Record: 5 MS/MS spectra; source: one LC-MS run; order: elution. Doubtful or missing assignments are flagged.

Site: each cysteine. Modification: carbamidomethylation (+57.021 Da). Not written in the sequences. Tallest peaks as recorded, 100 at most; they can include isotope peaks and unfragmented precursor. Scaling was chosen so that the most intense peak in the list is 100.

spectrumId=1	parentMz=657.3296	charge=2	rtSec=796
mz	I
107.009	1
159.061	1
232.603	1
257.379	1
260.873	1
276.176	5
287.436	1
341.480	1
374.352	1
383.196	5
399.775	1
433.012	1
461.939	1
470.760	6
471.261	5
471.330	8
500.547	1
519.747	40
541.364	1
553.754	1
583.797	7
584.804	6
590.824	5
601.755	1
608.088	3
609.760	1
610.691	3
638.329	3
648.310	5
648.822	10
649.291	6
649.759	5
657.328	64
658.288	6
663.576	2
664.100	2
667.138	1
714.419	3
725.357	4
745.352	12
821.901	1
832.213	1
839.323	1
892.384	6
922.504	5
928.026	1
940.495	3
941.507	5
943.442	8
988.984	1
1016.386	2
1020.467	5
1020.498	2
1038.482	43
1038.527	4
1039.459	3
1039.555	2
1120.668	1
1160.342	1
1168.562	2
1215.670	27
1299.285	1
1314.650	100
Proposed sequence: FKPESSS[+79.9663]PVKK - 0.98
Identified fragments: b2+ 276.176, y9-H3PO4++ 470.760, y9-H3PO4++ M+1 471.261, y4+ 471.330, y9++ 519.747, y10++ 583.797, y5+ 638.329, precursor-NH3++ 648.822, precursor++ 657.328, y7-H3PO4+ 714.419, y6+ 725.357, b7-H3PO4+ 745.352, y9-H3PO4+ 940.495, y9-H2O+ 1020.467, y9+ 1038.482, b9+ 1039.459

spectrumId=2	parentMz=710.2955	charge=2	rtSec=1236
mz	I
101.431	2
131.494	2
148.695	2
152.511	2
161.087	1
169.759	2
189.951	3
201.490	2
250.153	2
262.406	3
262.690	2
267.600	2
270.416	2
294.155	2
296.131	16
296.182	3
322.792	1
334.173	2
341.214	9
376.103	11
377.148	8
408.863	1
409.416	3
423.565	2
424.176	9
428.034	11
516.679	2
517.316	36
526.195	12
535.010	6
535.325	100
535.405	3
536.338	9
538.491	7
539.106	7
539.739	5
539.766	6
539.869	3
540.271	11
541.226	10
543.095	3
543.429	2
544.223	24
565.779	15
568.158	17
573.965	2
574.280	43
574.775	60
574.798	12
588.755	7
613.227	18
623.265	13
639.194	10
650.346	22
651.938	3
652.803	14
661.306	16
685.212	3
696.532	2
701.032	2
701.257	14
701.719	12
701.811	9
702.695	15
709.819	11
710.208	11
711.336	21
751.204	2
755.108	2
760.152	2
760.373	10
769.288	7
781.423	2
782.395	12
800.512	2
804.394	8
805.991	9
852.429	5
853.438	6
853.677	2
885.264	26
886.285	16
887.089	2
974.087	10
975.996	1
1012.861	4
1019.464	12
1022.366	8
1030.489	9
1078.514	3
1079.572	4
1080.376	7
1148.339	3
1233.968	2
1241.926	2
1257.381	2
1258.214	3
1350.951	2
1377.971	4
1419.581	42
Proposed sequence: SSS[+79.9663]PEAMDPPPPK - 0.95
Identified fragments: y3+ 341.214, y5+ 535.325, y10++ 539.766, b6-H3PO4+ 541.226, b5+ 568.158, y11-H3PO4++ 574.280, y11++ 623.265, b6+ 639.194, y6+ 650.346, precursor-H3PO4++ 661.306, y8+ 852.429, b8+ 885.264, y10+ 1078.514, precursor+ 1419.581

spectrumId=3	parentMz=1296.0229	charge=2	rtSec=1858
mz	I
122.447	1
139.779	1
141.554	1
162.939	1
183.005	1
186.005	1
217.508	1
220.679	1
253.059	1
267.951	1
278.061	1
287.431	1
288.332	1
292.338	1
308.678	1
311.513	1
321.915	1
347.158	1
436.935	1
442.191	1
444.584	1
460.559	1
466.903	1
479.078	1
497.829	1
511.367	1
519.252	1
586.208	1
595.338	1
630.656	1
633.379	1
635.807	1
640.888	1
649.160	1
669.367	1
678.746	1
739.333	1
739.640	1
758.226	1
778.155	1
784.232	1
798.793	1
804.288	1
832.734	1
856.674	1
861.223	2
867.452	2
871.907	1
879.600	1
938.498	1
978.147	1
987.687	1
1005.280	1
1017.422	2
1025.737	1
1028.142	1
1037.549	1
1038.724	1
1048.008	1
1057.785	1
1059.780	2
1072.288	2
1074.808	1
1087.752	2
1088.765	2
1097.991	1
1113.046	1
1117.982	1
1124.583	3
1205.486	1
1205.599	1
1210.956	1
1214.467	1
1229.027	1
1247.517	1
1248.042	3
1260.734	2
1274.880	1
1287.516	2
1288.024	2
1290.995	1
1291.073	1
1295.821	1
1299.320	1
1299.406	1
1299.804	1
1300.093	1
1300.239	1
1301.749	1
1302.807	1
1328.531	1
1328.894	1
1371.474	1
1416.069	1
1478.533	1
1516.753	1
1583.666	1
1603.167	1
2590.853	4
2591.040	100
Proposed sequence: YS[+79.9663]QGDDDGSSSSGGSSVAGSQSTLFK - 0.35; alternatively Y[+79.9663]SQGDDDGSSSSGGSSVAGSQSTLFK - 0.05
The doubt is over which residue is modified.
Identified fragments (top candidate): y5+ 595.338, b7+ 861.223, y8+ 867.452, y9+ 938.498, b9+ 1005.280, y10+ 1037.549, y11+ 1124.583, y25-H2O++ 1205.486, y25++ 1214.467, precursor-NH3++ 1287.516, precursor-NH3++ M+1 1288.024

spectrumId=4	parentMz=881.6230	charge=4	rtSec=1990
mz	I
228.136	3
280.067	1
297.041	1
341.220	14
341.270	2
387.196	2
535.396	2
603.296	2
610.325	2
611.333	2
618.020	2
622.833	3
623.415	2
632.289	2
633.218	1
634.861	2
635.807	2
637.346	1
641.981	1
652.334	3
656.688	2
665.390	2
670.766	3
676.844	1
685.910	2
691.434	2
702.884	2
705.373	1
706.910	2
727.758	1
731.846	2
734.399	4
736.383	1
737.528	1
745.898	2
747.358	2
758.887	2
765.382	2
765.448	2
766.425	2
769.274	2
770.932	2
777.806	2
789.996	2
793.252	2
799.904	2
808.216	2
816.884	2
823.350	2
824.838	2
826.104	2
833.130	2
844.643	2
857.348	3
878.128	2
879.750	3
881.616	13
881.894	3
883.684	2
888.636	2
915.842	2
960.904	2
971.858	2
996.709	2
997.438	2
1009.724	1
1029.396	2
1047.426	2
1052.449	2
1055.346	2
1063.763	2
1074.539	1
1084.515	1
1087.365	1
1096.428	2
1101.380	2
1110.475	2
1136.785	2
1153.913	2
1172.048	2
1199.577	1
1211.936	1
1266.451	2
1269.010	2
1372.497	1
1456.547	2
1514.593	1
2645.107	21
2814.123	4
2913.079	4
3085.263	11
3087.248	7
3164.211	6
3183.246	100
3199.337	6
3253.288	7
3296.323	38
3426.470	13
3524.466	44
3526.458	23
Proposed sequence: VQIPVSRPDPEPVS[+79.9663]DNEEDSY[+79.9663]DEEIHDPR - 0.85
Identified fragments: b2+ 228.136, b3+ 341.220, y3+ 387.196, y5+ 637.346, y10++ 670.766, y18+++ 769.274, b15-H3PO4++ 799.904, y27++++ 824.838, y20+++ 844.643, precursor++++ 881.616, y15++ 971.858, y25+++ 1029.396, y16++ 1055.346, y20++ 1266.451, y22++ 1372.497, y26-H3PO4+ 3085.263, y26+ 3183.246, y27+ 3296.323

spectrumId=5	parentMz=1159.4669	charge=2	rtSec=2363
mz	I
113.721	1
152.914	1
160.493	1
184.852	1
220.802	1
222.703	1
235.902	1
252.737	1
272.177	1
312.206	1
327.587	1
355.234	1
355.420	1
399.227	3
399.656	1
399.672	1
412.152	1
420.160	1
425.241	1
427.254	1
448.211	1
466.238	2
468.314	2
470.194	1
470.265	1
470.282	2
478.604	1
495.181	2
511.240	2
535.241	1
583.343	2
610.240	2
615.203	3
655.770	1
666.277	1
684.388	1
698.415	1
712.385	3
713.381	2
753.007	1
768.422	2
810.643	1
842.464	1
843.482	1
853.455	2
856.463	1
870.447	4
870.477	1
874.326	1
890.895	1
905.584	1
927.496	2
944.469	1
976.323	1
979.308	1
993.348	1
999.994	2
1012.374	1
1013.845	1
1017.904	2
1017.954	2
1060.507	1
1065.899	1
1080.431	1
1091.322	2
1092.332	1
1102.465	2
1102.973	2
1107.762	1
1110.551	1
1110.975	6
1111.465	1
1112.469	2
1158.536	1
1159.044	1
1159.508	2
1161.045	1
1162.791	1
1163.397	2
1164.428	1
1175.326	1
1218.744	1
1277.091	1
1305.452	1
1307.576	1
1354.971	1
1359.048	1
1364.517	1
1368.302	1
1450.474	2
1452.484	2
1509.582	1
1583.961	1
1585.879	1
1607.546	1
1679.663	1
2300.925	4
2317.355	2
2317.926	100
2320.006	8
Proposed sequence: NGILAIEGTGS[+79.9663]DVDDDMSGDEK - 0.40; alternatively NGILAIEGTGSDVDDDMS[+79.9663]GDEK - 0.25; alternatively NGILAIEGT[+79.9663]GSDVDDDMSGDEK - 0.20
The doubt is over which residue is modified.
Identified fragments (top candidate): y4+ 448.211, y5+ 535.241, y6+ 666.277, b8+ 768.422, y9-H2O+ 993.348, y21++ 1102.465, y21++ M+1 1102.973, b12-H3PO4+ 1110.551, b13+ 1307.576, y15-H3PO4+ 1509.582, y15+ 1607.546

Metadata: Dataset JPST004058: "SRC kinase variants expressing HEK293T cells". Organism: Homo sapiens. Lysate digested with EasyPep Mini kit; phosphopeptides enriched with High-Select TiO2 kit; LC-MS/MS. Sample conditions: strain: HEK293T; material: cell lysate; extract: TiO2 phosphopeptide enrichment. The proteins underwent trypsin digestion.